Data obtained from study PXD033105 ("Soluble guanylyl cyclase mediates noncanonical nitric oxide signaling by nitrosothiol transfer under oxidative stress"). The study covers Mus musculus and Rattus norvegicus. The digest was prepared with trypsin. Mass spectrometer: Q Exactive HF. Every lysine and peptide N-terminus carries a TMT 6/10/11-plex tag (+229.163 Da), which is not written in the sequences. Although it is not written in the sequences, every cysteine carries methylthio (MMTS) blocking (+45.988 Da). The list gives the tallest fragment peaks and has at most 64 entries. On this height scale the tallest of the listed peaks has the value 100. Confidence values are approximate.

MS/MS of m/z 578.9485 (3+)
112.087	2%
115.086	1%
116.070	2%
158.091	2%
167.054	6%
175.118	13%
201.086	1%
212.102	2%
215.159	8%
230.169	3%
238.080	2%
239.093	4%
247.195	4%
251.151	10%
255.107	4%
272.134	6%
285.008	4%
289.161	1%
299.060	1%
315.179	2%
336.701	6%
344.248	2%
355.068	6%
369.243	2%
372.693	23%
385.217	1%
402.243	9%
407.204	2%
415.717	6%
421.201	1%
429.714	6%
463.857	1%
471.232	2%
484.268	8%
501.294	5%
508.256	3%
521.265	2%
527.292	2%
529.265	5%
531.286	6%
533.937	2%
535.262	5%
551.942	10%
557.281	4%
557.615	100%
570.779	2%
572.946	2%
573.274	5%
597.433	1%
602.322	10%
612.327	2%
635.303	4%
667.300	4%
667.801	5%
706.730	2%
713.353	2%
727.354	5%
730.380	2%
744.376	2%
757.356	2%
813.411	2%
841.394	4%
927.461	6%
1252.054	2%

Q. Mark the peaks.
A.
  112.09 immonium R-17
  158.09 y1-17
  175.12 y1
  230.17 cleaved tag
  251.15 b2^2
  272.13 y2-17
  289.16 y2
  315.18 b3^2
  372.69 b4^2
  385.22 y3-17
  402.24 y3
  421.20 b5-17^2
  429.71 b5^2
  484.27 b2-17
  501.29 b2
  531.29 y4
  557.62 parent-64^3
  572.95 parent-18^3
  573.27 parent-17^3
  602.32 y5
  612.33 b3-17
  667.30 b9^2
  667.80 b9^2 isotope
  713.35 y6-17
  727.35 b4-17
  730.38 y6
  744.38 b4
  813.41 y7-64
  841.39 b5-17
  927.46 y8-64

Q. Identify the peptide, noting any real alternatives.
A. RDQDNM(ox)QAELNR
Certainty: confident, 99%
Close rivals: none close

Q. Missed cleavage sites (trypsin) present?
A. Missed after R1; count 1.

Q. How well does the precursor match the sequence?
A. The error is -4.7 ppm relative to the theoretical m/z of 578.9512.

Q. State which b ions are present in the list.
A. b2, b3, b4, b5 and b9.

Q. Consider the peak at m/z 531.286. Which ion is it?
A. The peak at m/z 531.286 is the ion y4, which here means the last 4 residues (ELNR), charge 1+.